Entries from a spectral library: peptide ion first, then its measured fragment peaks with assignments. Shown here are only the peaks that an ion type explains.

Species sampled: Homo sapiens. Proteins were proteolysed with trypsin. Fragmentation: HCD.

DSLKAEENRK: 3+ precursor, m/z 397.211
m/z 129.102 intensiteit 100 <y_1-H2O>
m/z 147.113 intensiteit 12 <y_1>
m/z 175.072 intensiteit 39 <a_2>
m/z 203.066 intensiteit 9 <b_2>
m/z 209.133 intensiteit 23 <y_3(2+)>
m/z 264.648 intensiteit 7 <y_4-H2O(2+)>
m/z 303.211 intensiteit 6 <y_2>
m/z 358.867 intensiteit 21 <y_9(3+)>
m/z 373.693 intensiteit 9 <y_6(2+)>
m/z 391.206 intensiteit 24 <precursor-H2O(3+)>
m/z 391.538 intensiteit 24 <precursor-NH3(3+)>
m/z 391.870 intensiteit 29 <precursor-NH3(3+) iso1>
m/z 417.253 intensiteit 8 <y_3>
m/z 429.232 intensiteit 8 <y_7-NH3(2+)>
m/z 437.741 intensiteit 49 <y_7(2+)>
m/z 494.286 intensiteit 48 <y_8(2+)>
m/z 537.802 intensiteit 13 <y_9(2+)>
m/z 546.299 intensiteit 9 <y_4>
m/z 675.340 intensiteit 9 <y_5>
m/z 746.379 intensiteit 40 <y_6>
Est. probability: 99%

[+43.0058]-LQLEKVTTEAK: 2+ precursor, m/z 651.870
m/z 101.071 intensiteit 27 <immonium Q>
m/z 102.055 intensiteit 14 <immonium E>
m/z 129.102 intensiteit 100 <a_1>
m/z 130.086 intensiteit 24 <y_1-NH3>
m/z 147.113 intensiteit 34 <y_1>
m/z 157.097 intensiteit 16 <b_1>
m/z 173.092 intensiteit 15 <internal-EA-CO>
m/z 200.139 intensiteit 5 <y_2-H2O>
m/z 201.086 intensiteit 4 <internal-EA>
m/z 201.123 intensiteit 6 <y_2-NH3>
m/z 214.155 intensiteit 4 <internal-QL-CO>
m/z 218.149 intensiteit 30 <y_2>
m/z 240.134 intensiteit 7 <internal-EK-H2O>
m/z 242.149 intensiteit 24 <internal-QL>
m/z 258.144 intensiteit 4 <internal-EK>
m/z 268.129 intensiteit 7 <b_2-NH3>
m/z 285.155 intensiteit 25 <b_2>
m/z 302.135 intensiteit 9 <internal-TEA>
m/z 398.239 intensiteit 4 <b_3>
m/z 448.240 intensiteit 5 <y_4>
m/z 549.289 intensiteit 14 <y_5>
m/z 564.815 intensiteit 4 <y_10-H2O(2+)>
m/z 648.353 intensiteit 10 <y_6>
m/z 776.450 intensiteit 9 <y_7>
m/z 905.491 intensiteit 10 <y_8>
m/z 1018.573 intensiteit 12 <y_9>
Est. probability: 99%

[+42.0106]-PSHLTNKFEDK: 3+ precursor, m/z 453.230
m/z 110.071 intensiteit 53 <immonium H>
m/z 112.076 intensiteit 100 <a_1>
m/z 120.081 intensiteit 55 <immonium F>
m/z 129.102 intensiteit 67 <y_1-H2O>
m/z 130.086 intensiteit 24 <y_1-NH3>
m/z 147.113 intensiteit 24 <y_1>
m/z 187.144 intensiteit 35 <internal-LT-CO>
m/z 199.108 intensiteit 9 <a_2>
m/z 209.092 intensiteit 28 <b_2-H2O>
m/z 215.140 intensiteit 12 <internal-LT>
m/z 225.099 intensiteit 28 <internal-SH>
m/z 251.152 intensiteit 13 <internal-HL>
m/z 262.140 intensiteit 24 <y_2>
m/z 346.153 intensiteit 18 <b_3-H2O>
m/z 364.163 intensiteit 10 <b_3>
m/z 373.174 intensiteit 13 <y_3-H2O>
m/z 391.180 intensiteit 10 <y_3>
m/z 447.224 intensiteit 31 <precursor-H2O(3+)>
m/z 477.248 intensiteit 8 <b_4>
m/z 538.250 intensiteit 30 <y_4>
m/z 566.291 intensiteit 36 <y_9(2+)>
m/z 609.810 intensiteit 31 <y_10(2+)>
m/z 780.392 intensiteit 11 <y_6>
m/z 881.442 intensiteit 24 <y_7>
Est. probability: 99%

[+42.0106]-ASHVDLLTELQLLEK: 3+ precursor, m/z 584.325
m/z 129.103 intensiteit 15 <y_1-H2O>
m/z 130.087 intensiteit 12 <y_1-NH3>
m/z 147.113 intensiteit 24 <y_1>
m/z 187.144 intensiteit 3 <internal-LT-CO>
m/z 197.128 intensiteit 8 <internal-LT-H2O>
m/z 199.180 intensiteit 8 <internal-LL-CO>
m/z 201.124 intensiteit 9 <internal-DL-CO>
m/z 203.103 intensiteit 12 <internal-TE-CO>
m/z 213.087 intensiteit 5 <internal-TE-H2O>
m/z 215.139 intensiteit 8 <internal-LT>
m/z 225.123 intensiteit 5 <internal-EL-H2O>
m/z 227.175 intensiteit 8 <internal-LL>
m/z 229.118 intensiteit 3 <internal-DL>
m/z 231.098 intensiteit 18 <internal-TE>
m/z 242.150 intensiteit 17 <internal-LQ>
m/z 243.134 intensiteit 7 <internal-EL>
m/z 258.145 intensiteit 14 <y_2-H2O>
m/z 276.156 intensiteit 19 <y_2>
m/z 310.150 intensiteit 6 <a_3>
m/z 320.134 intensiteit 5 <b_3-H2O>
m/z 338.146 intensiteit 27 <b_3>
m/z 353.182 intensiteit 7 <internal-ELQ-H2O>
m/z 355.233 intensiteit 11 <internal-LQL>
m/z 371.193 intensiteit 7 <internal-ELQ>
m/z 389.240 intensiteit 17 <y_3>
m/z 431.228 intensiteit 7 <b_8-H2O(2+)>
m/z 437.214 intensiteit 22 <b_4>
m/z 439.195 intensiteit 4 <internal-SHVD>
m/z 440.234 intensiteit 3 <b_8(2+)>
m/z 472.242 intensiteit 3 <internal-TELQ>
m/z 484.281 intensiteit 6 <internal-ELQL>
m/z 495.749 intensiteit 8 <b_9-H2O(2+)>
m/z 502.325 intensiteit 22 <y_4>
m/z 552.241 intensiteit 86 <b_5>
m/z 612.372 intensiteit 5 <y_5-H2O>
m/z 613.359 intensiteit 14 <y_5-NH3>
m/z 630.382 intensiteit 24 <y_5>
m/z 637.331 intensiteit 18 <a_6>
m/z 665.326 intensiteit 100 <b_6>
m/z 743.467 intensiteit 34 <y_6>
m/z 750.411 intensiteit 3 <a_7>
m/z 778.409 intensiteit 24 <b_7>
m/z 854.497 intensiteit 5 <y_7-H2O>
m/z 861.448 intensiteit 21 <b_8-H2O>
m/z 872.512 intensiteit 21 <y_7>
m/z 973.560 intensiteit 27 <y_8>
m/z 990.499 intensiteit 10 <b_9-H2O>
m/z 1008.505 intensiteit 10 <b_9>
Est. probability: 99%